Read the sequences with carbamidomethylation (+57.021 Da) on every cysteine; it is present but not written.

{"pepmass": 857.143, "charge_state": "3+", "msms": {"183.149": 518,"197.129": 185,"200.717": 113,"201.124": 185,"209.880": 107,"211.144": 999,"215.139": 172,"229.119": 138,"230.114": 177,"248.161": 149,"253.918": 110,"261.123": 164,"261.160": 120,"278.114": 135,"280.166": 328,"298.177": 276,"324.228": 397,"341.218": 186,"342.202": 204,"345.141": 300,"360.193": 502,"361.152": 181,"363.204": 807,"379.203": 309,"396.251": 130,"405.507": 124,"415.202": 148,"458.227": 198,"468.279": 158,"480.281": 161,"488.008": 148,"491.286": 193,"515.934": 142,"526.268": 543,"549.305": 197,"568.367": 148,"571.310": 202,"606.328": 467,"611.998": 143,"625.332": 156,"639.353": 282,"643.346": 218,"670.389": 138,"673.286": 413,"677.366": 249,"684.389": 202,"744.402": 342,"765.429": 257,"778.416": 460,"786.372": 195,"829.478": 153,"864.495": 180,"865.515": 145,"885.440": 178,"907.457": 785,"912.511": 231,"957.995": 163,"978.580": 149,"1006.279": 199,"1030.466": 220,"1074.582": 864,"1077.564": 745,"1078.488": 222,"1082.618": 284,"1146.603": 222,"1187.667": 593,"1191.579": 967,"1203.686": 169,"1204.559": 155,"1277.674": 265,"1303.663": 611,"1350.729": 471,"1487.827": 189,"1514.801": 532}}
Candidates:
* TQDLLLLDVAPLSLGIETAGGIMTK, probability 99%
Calculated mass: 2568.4084 Da
Explained intensity: 33%
Bond coverage: 16 of 24
Peak identities: 248.161 -> y2 | 379.203 -> y3 | 549.305 -> y5 | 606.328 -> y6 | 677.366 -> y7 | 778.416 -> y8 | 907.457 -> y9 | 1077.564 -> y11 | 1277.674 -> y13 | 639.353 -> y13++ | 1487.827 -> y15 | 744.402 -> y15++ | 829.478 -> y17++ | 230.114 -> b2 | 345.141 -> b3 | 458.227 -> b4 | 571.310 -> b5 | 684.389 -> b6 | 912.511 -> b8 | 1082.618 -> b10 | 280.166 -> int PLS-H2O | 298.177 -> int PLS | 342.202 -> int DLL

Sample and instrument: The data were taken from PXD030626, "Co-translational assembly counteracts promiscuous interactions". Taxonomy: Saccharomyces cerevisiae. Recorded for this sample: material: affinity pull-down eluate. Protein digestion was performed with trypsin. Instrument used: Orbitrap Fusion Lumos. The software merged each recognised isotope cluster into one peak at charge 1.